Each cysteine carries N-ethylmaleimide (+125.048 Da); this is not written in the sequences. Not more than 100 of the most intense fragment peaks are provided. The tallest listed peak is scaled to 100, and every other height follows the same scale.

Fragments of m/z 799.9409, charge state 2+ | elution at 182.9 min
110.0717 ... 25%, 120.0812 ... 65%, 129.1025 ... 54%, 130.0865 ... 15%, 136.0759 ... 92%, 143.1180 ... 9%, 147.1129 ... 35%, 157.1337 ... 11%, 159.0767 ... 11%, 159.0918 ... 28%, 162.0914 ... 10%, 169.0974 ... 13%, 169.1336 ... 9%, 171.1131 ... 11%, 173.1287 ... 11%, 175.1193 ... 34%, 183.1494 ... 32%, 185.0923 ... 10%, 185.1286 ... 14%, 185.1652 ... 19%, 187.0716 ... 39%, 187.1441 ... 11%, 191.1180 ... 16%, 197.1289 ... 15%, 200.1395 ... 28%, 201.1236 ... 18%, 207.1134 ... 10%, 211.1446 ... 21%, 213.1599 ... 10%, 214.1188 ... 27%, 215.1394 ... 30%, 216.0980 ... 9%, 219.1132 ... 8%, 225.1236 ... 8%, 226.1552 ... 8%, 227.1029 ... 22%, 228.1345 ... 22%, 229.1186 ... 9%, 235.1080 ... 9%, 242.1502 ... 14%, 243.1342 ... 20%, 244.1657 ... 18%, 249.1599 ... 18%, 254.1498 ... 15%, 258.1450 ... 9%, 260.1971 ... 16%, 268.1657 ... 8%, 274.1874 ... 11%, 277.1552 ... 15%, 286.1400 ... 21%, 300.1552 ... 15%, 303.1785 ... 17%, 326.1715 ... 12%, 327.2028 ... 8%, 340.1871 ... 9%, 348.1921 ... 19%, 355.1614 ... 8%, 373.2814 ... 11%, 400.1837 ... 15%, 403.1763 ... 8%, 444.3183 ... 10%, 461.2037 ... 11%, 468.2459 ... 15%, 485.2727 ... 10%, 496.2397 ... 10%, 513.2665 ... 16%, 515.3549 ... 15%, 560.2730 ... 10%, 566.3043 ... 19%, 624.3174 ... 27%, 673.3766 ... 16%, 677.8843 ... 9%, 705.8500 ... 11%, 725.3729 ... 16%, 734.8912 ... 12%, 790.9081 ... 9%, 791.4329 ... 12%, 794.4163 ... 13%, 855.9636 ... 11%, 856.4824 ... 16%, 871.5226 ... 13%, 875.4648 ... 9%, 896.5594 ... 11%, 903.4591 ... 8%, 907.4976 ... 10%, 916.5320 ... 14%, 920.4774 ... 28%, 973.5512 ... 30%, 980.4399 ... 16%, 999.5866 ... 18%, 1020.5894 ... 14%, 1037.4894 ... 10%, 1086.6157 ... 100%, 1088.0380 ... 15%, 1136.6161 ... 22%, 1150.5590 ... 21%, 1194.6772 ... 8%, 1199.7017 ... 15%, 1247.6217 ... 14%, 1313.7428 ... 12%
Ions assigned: 147.1129 y1 +K, 260.1971 y2 +L, 373.2814 y3 +L, 444.3183 y4 +A, 515.3549 y5 +A, 871.5226 y8 +DQL, 999.5866 y9 +Q, 1086.6157 y10 +S, 1199.7017 y11 +I, 1313.7428 y12 +N, 187.0716 b2 +GE, 286.1400 b3 +V, 400.1837 b4 +N, 513.2665 b5 +I, 129.1025 y1-18, 130.0865 y1-17, 496.2397 b5-17, 159.0767 a2, 258.1450 a3, 485.2727 a5, 791.4329 precursor-17(2+), 327.2028 VNI internal
Peptide candidates: {"GEVNISQDQLAALLK": "confident, 99%"}
Intensity explained: 26%
Bonds covered: 11 of 14
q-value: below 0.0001
Measured neutral mass: 1597.867 Da
Stretches of unproven order: G1-E2, D8-L10

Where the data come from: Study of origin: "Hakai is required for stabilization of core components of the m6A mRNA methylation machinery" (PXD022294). Sample: Drosophila melanogaster. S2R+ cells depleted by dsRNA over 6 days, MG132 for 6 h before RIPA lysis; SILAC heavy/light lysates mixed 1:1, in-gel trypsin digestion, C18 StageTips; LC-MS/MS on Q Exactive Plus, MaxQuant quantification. Experimental condition: strain: S2R+; material: cells; genotype: control knockdown (lacZ dsRNA). Protease for the digest: trypsin. Fragmentation: HCD; instrument: Q Exactive Plus.